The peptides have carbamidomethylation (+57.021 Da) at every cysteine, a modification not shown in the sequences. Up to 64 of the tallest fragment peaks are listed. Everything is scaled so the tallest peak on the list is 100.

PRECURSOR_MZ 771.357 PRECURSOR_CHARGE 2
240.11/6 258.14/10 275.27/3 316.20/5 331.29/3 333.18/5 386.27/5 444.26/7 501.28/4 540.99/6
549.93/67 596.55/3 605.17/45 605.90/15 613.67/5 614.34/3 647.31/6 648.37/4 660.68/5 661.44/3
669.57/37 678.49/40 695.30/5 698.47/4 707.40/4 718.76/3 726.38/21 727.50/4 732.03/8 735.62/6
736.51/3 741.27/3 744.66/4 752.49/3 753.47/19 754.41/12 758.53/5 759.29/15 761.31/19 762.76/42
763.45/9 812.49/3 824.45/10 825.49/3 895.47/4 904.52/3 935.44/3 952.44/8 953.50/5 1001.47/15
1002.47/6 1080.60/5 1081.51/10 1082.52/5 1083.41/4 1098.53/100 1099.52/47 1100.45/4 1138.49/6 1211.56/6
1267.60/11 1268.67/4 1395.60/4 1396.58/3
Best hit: ADEQPPKENEEQK (99%)
Modifications: none
Molecular formula: C63H100N18O27
Calculated mass: 1540.7005 Da
Explained intensity: 63%
Source protein: Mitochondria-eating protein C-terminal domain-containing protein (A0A8W8KMA0)
Residues: 190-202
Organism: Magallana gigas
Measured neutral mass: 1540.699 Da
Order not shown by the fragments: A1-D2, K7-E8, N9-E10
Peaks accounted for:
275.27,y(2) +QK
647.31,y(5) +NEE
904.52,y(7) +KE
1001.47,y(8) +P
501.28,y(8)^2
1098.53,y(9) +P
549.93,y(9)^2
678.49,y(11)^2 +EQ
316.20,b(3) +ADE
444.26,b(4) +Q
895.47,b(8)
1138.49,b(10) +NE
1267.60,b(11) +E
1395.60,b(12) +Q
258.14,y(2)-NH3
386.27,y(3)-H2O
759.29,y(6)-NH3
1080.60,y(9)-H2O
1081.51,y(9)-NH3
669.57,y(11)-H2O^2
762.76,prec-H2O^2
1002.47,y(8) 13C
1082.52,y(9)-NH3 13C
1099.52,y(9) 13C
1268.67,b(11) 13C
1396.58,b(12) 13C

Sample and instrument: Taxon: Magallana gigas. Recorded for this sample: material: gill mitochondria; extract: phosphoprotein-enriched mitochondrial proteins. Digestion enzyme: trypsin. Fragment masses are of low resolution, good to about 0.5 m/z.